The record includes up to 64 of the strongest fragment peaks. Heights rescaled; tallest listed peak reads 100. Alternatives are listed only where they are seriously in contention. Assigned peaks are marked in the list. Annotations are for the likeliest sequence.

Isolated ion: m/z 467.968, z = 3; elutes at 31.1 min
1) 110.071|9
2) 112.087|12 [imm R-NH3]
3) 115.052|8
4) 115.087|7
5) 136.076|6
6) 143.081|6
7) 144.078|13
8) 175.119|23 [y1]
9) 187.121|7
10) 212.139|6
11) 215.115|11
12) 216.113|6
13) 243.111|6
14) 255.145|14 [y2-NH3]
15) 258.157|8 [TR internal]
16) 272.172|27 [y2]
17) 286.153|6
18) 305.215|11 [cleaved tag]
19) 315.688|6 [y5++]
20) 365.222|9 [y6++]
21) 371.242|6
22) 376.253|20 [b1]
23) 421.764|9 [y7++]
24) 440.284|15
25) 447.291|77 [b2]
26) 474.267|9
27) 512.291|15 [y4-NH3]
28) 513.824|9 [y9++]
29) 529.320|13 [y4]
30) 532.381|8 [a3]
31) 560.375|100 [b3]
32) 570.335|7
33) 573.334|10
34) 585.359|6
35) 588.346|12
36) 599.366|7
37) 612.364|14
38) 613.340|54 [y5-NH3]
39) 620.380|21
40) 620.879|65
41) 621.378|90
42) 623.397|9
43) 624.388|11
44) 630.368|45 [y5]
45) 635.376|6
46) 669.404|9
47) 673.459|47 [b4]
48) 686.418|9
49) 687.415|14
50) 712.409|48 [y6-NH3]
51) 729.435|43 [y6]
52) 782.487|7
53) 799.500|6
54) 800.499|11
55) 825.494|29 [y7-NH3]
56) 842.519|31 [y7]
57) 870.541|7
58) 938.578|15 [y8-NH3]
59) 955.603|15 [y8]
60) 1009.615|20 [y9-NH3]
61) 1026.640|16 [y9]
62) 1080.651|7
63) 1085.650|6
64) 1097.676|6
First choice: (tmtpro)-AALLVTTRPR [99%]
PTMs: a TMTpro tag on the N-terminus | Elemental formula: C56[13C]7H113N17[15N]2O16 | Calculated monoisotopic mass: 1400.8788 Da | Backbone bonds with an ion: 8 of 9 | Order not shown by the fragments: T7-R8

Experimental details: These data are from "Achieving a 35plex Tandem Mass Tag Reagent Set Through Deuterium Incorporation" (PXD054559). This sample is of Homo sapiens origin. Sample conditions: material: cells. The proteins underwent trypsin digestion. Ions fragmented via HCD.